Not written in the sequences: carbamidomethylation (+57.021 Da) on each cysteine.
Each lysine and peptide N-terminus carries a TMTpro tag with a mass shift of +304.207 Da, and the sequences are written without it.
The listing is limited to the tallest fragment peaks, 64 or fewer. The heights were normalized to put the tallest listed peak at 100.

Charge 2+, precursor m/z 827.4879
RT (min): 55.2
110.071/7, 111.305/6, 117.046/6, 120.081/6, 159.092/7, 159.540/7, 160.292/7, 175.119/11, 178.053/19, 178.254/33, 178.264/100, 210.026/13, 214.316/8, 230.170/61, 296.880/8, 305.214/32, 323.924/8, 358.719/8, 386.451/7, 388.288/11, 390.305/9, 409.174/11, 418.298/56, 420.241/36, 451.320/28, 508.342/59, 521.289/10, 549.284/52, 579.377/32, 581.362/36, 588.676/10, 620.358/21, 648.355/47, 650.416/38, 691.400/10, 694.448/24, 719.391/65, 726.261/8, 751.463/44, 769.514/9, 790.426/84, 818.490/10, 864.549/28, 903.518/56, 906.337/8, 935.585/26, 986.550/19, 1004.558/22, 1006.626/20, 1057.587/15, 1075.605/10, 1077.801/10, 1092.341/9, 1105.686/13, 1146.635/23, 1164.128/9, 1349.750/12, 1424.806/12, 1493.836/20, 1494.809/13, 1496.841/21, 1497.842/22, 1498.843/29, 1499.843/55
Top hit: N(deam)EVAALTAAGK [99%]
Elemental formula: C60[13C]14H126N14[15N]4O23
Explained intensity: 53%
Cleavages seen: 10 of 10
Species: Mus musculus
Neutral mass: 1652.961 Da
Order not fixed by the main ion series: none
Fragment annotation: tag ion = 305.214 | b1 = 420.241 | y1 = 451.320 | y2 = 508.342 | a2 = 521.289 | b2 = 549.284 | y3 = 579.377 | a3 = 620.358 | b3 = 648.355 | y4 = 650.416 | a4 = 691.400 | b4 = 719.391 | y5 = 751.463 | b5 = 790.426 | prec-H2O^2 = 818.490 | y6 = 864.549 | b6 = 903.518 | y7 = 935.585 | b7-H2O = 986.550 | b7 = 1004.558 | y8 = 1006.626 | b8-H2O = 1057.587 | b8 = 1075.605 | y9 = 1105.686 | b9 = 1146.635

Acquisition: The sample derives from Mus musculus. The proteins were cleaved with trypsin. Instrument used: Orbitrap Fusion Lumos. Fragmentation used: HCD.